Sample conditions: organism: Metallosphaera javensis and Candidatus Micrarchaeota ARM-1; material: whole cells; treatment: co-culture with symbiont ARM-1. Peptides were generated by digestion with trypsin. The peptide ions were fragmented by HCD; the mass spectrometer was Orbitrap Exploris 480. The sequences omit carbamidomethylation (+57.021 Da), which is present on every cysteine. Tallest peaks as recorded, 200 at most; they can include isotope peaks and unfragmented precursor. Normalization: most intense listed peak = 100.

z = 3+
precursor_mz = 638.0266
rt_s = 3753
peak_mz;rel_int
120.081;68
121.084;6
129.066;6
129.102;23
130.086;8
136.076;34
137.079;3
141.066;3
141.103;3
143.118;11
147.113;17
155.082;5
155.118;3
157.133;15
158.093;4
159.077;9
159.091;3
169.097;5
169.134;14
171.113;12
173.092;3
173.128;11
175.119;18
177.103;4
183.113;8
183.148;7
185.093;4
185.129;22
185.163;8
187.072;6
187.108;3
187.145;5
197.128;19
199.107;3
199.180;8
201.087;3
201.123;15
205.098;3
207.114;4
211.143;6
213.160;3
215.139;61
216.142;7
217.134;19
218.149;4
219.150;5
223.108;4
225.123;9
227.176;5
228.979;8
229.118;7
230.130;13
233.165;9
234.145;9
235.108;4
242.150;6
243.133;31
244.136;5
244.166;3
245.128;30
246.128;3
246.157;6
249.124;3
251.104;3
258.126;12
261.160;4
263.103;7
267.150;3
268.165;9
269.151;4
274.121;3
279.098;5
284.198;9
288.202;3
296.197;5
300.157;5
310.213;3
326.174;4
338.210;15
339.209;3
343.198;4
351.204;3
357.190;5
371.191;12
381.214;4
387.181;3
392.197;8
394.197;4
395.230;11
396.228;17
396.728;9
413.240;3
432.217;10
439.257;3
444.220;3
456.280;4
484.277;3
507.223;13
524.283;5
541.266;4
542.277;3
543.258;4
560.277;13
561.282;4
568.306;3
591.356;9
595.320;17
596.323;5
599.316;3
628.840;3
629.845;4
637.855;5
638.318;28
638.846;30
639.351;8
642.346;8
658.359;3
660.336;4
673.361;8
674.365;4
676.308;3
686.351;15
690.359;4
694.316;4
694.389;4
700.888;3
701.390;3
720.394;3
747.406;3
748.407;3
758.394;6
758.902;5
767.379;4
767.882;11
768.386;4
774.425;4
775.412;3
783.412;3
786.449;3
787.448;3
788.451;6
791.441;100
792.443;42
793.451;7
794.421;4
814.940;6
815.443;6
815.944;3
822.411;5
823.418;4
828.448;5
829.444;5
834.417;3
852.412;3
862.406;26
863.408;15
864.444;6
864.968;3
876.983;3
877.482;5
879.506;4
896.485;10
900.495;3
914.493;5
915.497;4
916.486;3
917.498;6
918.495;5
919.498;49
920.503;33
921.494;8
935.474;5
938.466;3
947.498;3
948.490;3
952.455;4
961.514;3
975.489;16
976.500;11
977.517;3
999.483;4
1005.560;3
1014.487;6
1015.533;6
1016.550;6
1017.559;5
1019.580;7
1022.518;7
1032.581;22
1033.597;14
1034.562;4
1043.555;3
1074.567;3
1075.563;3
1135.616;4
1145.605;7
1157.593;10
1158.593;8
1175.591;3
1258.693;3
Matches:
1) IAVLDAALEVEKP(ox)EISAK (prob. 35%)
Peak labels: [(129.102, "y1-H2O"), (130.086, "y1-NH3"), (147.113, "y1"), (157.133, "a2"), (185.129, "b2"), (201.123, "y2-NH3"), (218.149, "y2"), (284.198, "b3"), (629.845, "y11++"), (642.346, "y6-H2O"), (700.888, "y13++"), (701.390, "y13++ iso1"), (758.394, "y14++"), (758.902, "y14++ iso1"), (788.451, "y7"), (814.940, "y15++"), (815.443, "y15++ iso1"), (815.944, "y15++ iso2"), (917.498, "y8"), (918.495, "y8 iso1"), (1016.550, "y9"), (1017.559, "y9 iso1"), (1145.605, "y10"), (1258.693, "y11")]